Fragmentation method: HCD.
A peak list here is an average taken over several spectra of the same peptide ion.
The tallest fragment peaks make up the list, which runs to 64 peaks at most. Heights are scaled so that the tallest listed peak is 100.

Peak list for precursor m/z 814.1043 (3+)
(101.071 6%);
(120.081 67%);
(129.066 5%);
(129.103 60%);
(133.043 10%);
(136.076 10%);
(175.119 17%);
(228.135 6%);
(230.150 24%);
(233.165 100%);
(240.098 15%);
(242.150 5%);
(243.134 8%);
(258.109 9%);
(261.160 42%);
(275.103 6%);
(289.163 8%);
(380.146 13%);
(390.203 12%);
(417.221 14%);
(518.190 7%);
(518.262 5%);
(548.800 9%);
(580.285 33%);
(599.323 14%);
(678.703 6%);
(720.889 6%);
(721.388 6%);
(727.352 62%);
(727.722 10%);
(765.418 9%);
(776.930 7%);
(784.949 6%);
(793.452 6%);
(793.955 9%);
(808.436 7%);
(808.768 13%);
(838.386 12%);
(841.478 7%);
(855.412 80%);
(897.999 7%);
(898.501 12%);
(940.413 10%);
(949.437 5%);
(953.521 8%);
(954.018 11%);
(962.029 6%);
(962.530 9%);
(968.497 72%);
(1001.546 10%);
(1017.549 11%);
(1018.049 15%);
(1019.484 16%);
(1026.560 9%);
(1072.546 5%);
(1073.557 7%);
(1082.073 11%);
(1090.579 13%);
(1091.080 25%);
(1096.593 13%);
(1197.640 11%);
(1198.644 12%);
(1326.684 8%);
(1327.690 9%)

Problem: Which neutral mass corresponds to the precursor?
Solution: Subtract 1.00728 from the m/z and multiply the result by 3: 2439.291 Da.

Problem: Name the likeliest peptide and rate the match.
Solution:
1) FLEQQNKLLETKLQFYQNR - 99%

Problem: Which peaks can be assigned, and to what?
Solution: 101.071 imm Q, 120.081 imm F, 136.076 imm Y, 175.119 y1, 230.150 internal TK, 233.165 a2, 240.098 internal EQ-H2O, 242.150 internal LQ, 243.134 internal LE, 258.109 internal EQ, 261.160 b2, 289.163 y2, 390.203 b3, 417.221 y3, 518.262 b4, 548.800 y8^2, 580.285 y4, 599.323 y9^2, 727.352 y5, 776.930 y12^2, 793.452 b13^2, 793.955 b13^2 iso1, 808.436 parent-NH3^3, 808.768 parent-NH3^3 iso1, 838.386 y6-NH3, 855.412 y6, 897.999 y14^2, 898.501 y14^2 iso1, 953.521 y15-NH3^2, 954.018 y15-NH3^2 iso1, 962.029 y15^2, 962.530 y15^2 iso1, 968.497 y7, 1001.546 b8, 1017.549 y16-NH3^2, 1018.049 y16-NH3^2 iso1, 1082.073 y17-NH3^2, 1090.579 y17^2, 1091.080 y17^2 iso1, 1096.593 y8, 1197.640 y9, 1198.644 y9 iso1, 1326.684 y10, 1327.690 b11-NH3

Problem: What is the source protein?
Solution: Keratin, type II cuticular Hb3 (KRT83, P78385), residues 131 to 149 (shared; other genes: 2).